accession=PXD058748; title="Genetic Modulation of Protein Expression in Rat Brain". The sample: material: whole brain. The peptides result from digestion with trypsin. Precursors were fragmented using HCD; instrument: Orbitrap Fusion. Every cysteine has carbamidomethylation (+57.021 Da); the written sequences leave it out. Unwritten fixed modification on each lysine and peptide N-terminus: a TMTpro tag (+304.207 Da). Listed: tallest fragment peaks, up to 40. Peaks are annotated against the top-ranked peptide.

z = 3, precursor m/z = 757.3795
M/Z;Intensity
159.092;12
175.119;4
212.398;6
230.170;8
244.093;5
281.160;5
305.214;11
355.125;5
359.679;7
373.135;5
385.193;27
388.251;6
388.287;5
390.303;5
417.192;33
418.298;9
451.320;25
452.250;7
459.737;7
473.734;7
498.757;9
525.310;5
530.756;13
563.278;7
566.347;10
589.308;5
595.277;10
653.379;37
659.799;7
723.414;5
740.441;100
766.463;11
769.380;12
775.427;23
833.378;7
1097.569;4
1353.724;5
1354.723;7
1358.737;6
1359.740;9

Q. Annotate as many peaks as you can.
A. 159.092 [immonium W] | 305.214 [intact tag] | 355.125 [int NEE-H2O] | 359.679 [b3++] | 373.135 [int NEE] | 417.192 [b4++] | 451.320 [y1] | 452.250 [b1] | 473.734 [b5++] | 525.310 [b2-CH4SO] | 530.756 [b6++] | 566.347 [y2] | 589.308 [b2] | 595.277 [b7++] | 653.379 [y3] | 659.799 [b8++] | 766.463 [y4] | 769.380 [b4-CH4SO] | 833.378 [b4]

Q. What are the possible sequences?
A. M[+15.9949]HEDINEEWISDK, probability 99%

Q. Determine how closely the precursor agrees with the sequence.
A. The m/z calculates to 757.3800, so the error is -0.7 ppm.

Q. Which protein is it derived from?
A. NADH-ubiquinone oxidoreductase 75 kDa subunit, mitochondrial (Ndufs1, Q66HF1), residues 277 to 289.